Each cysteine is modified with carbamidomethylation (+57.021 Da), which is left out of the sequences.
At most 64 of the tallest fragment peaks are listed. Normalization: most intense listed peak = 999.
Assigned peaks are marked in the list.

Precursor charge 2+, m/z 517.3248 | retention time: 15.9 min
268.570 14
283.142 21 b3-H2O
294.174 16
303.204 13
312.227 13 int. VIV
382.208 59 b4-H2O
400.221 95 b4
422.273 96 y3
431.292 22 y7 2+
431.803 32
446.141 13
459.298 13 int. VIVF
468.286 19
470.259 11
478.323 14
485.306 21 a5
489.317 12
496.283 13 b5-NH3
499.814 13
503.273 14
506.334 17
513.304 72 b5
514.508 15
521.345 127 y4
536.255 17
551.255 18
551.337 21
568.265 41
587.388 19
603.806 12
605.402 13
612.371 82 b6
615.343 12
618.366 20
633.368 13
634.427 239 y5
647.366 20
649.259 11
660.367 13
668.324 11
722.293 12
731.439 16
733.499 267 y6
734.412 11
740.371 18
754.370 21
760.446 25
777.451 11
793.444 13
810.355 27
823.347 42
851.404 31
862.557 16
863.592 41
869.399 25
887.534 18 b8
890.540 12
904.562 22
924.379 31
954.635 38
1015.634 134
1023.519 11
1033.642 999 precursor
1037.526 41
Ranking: {"GDKVIVFKK": 0.99}
Mods: none
Error: +1.8 ppm
Matched intensity: 67%
Backbone bonds with an ion: 6 of 8
From protein: Large ribosomal subunit protein bL21 (rplU, A5FJP5)
Location: 69-77

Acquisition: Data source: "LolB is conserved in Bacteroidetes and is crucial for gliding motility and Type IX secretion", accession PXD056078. Sample species: Flavobacterium johnsoniae. Membranes pelleted by ultracentrifugation, inner membrane solubilized with N-lauroylsarcosine; FASP trypsin digestion; nanoElute2 60 min gradient, C18 25 cm column; timsTOF Pro PASEF; PEAKS label-free quantification. Protease: trypsin. The mass spectrometer was timsTOF Pro.